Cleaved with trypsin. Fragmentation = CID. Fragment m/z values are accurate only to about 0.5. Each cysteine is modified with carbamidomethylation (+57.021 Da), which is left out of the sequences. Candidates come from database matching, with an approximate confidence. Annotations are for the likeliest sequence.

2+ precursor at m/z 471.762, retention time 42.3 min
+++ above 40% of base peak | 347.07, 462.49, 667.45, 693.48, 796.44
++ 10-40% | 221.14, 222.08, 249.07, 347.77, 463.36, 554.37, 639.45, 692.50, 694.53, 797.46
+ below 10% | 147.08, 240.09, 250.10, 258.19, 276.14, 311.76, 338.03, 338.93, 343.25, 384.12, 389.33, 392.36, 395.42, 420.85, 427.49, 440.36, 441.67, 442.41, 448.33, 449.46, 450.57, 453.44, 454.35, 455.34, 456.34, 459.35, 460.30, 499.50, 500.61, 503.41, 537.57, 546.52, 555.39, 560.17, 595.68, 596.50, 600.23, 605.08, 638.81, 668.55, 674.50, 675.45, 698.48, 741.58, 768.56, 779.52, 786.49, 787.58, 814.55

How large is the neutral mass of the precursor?
Neutral mass: 941.509 Da; formula: (m/z − 1.00728) × 2.

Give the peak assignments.
ion	m/z
b6	796.44
p-H2O(2+)	462.49
b5	667.45
b4	554.37
b6 iso1	797.46
a5	639.45
y2-H2O	258.19
y5	600.23
b5 iso1	668.55
y6	786.49
b2	343.25
y1	147.08
y2	276.14
b4 iso1	555.39
y3	389.33
b3	440.36
y6 iso1	787.58
b6-NH3	779.52
y4	503.41

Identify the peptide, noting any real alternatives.
- RWPNIEK (prob. 0.99)

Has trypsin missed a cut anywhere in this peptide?
Count: 1. Location: after R1.